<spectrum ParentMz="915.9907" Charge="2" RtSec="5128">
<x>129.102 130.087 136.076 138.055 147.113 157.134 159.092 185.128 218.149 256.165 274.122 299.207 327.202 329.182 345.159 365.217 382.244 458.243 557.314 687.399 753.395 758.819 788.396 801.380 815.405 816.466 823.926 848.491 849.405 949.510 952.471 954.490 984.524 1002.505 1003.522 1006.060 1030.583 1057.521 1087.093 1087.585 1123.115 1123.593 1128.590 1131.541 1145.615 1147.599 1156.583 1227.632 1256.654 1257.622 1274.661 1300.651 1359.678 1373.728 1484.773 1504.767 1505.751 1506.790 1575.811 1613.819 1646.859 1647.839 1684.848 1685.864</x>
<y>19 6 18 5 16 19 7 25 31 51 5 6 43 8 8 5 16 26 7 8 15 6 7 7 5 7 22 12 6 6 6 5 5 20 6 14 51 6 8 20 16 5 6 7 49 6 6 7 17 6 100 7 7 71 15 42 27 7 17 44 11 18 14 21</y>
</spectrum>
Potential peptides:
- ALAAMVEDLTERALEAK | 99%
Modifications: none | Precursor mass error: +6.1 ppm | Bond coverage: 12 of 16 | Protein match: Zinc finger and SCAN domain-containing protein 25 (ZSCAN25, Q6NSZ9) | Protein positions: 112-128 | Protein's organism: Homo sapiens
Peaks accounted for: 147.113 y1, 218.149 y2, 816.466 y7, 1030.583 y9, 1145.615 y10, 1274.661 y11, 1373.728 y12, 1504.767 y13, 1575.811 y14, 788.396 y14²⁺, 1646.859 y15, 823.926 y15²⁺, 185.128 b2, 256.165 b3, 327.202 b4, 458.243 b5, 557.314 b6, 801.380 b8, 1300.651 b12, 1484.773 b14, 1613.819 b15, 1684.848 b16, 129.102 y1-H2O, 130.087 y1-NH3, 329.182 y3-H2O, 1128.590 y10-NH3, 1256.654 y11-H2O, 1257.622 y11-NH3, 815.405 y15-NH3²⁺, 157.134 a2, 299.207 a4, 274.122 AAM internal, 1685.864 b16 13C

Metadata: Biological source: Homo sapiens. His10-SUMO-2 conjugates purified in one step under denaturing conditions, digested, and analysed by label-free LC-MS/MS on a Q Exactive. Conditions of this sample: strain: U2OS; treatment: hydroxyurea; time: 24 h; extract: His10-SUMO-2 conjugate purification (denaturing). The sample was digested using trypsin. Fragmentation | HCD.